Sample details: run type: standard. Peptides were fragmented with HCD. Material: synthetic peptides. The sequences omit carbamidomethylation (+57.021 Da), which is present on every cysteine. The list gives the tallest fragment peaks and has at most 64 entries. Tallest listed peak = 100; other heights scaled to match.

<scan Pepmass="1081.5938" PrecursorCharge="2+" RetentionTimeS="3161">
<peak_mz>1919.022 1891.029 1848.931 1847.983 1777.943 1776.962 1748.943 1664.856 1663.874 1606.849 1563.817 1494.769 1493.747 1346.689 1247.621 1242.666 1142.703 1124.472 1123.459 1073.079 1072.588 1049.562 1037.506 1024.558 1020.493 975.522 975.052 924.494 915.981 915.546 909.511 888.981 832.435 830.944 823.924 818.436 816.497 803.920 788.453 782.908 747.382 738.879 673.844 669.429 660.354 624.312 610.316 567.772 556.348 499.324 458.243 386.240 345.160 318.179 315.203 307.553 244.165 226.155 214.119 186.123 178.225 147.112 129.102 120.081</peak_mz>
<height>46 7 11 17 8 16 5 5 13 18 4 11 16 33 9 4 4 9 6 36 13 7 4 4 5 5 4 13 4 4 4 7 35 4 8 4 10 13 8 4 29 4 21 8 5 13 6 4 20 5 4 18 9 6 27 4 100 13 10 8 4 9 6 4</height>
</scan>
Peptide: NVMLENYRNLVFLGIAAPK, probability 99%
Modified residues: none
Formula: C99H160N26O26S
Calculated monoisotopic mass: 2161.1718 Da
Precursor mass error: +0.6 ppm
Order not shown by the fragments: N1-V2, N6-R8
Peak labels: 244.17: y2; 1919.02: b17; 1073.08: parent-17^2; 832.44: b14^2; 1346.69: b11; 747.38: b12^2; 315.20: y3; 673.84: b11^2; 556.35: y6; 386.24: y4; 1606.85: b13; 1847.98: b16; 1493.75: b12; 226.16: y2-18; 624.31: b10^2; 1663.87: b14; 1072.59: parent-18^2; 803.92: b13^2; 924.49: b16^2; 816.50: y8; 214.12: b2; 147.11: y1; 345.16: b3; 1247.62: b10; 669.43: y7; 788.45: y14^2; 186.12: a2; 823.92: b14-17^2; 1891.03: a17; 888.98: b15^2; 129.10: y1-18; 318.18: internal-FLG; 1020.49: b8; 499.32: y5; 458.24: b4; 120.08: immonium F; 909.51: y16^2; 1142.70: y11; 567.77: b9^2; 915.98: b16-17^2